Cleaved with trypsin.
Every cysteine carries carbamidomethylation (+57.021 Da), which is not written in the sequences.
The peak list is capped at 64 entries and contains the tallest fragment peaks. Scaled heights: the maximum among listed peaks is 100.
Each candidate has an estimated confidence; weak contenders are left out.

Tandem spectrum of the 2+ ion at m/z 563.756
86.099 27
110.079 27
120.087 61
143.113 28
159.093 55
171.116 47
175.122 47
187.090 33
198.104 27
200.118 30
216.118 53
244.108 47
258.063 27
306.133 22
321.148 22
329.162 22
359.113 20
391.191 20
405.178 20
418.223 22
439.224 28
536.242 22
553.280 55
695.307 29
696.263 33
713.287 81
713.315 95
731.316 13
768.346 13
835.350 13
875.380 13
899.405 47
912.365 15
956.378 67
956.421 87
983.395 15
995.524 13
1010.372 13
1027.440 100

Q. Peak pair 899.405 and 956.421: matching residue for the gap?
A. Here the gap is 57.016, a match for glycine (G) with its residue mass of 57.021.

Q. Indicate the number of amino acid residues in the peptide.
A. It contains 9 residues.

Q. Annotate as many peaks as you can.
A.
y1: 175.122
y4: 553.280
y5: 713.315
y6: 899.405
y7: 956.421
b2: 171.116
y5-H2O: 695.307
immonium W: 159.093

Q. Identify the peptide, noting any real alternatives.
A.
1. VAGWCNTYR [very strong, 99%]